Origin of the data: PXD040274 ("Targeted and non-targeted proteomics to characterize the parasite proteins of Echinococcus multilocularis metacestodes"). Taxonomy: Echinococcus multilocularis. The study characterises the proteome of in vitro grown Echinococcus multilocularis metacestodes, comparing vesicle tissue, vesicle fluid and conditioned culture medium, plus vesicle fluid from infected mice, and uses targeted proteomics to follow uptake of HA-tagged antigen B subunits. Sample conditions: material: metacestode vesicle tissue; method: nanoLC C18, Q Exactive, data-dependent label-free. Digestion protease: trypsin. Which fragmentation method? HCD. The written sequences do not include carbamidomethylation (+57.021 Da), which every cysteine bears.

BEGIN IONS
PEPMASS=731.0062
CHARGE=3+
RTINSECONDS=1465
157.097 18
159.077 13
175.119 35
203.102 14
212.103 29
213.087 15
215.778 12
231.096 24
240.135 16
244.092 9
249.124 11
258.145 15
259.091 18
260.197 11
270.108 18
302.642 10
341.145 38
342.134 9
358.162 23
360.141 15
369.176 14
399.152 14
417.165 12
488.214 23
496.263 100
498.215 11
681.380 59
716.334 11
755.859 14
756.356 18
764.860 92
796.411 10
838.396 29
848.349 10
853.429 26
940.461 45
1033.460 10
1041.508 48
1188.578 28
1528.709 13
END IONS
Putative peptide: VGTEEFPNEFTSGDGKPSHR - secure
PTMs: none
Precursor error: -0.5 ppm
Organism: Echinococcus multilocularis
Neutral mass: 2189.997 Da
Marked peaks: 175.119 y1 +R; 496.263 y4 +PSH; 681.380 y6 +GK; 796.411 y7 +D; 853.429 y8 +G; 940.461 y9 +S; 1041.508 y10 +T; 1188.578 y11 +F; 716.334 y13++ +NE; 1528.709 y14 +P; 764.860 y14++; 838.396 y15++ +F; 157.097 b2 +VG; 258.145 b3 +T; 755.859 y14-H2O++; 756.356 y14-NH3++; 240.135 b3-H2O; 369.176 b4-H2O; 498.215 b5-H2O; 159.077 internal GT; 203.102 internal TE-CO; 212.103 internal PN; 213.087 internal TE-H2O; 231.096 internal TE; 244.092 internal NE; 249.124 internal FT; 259.091 internal EE; 341.145 internal PNE; 360.141 internal TEE; 417.165 internal GTEE; 488.214 internal EFPN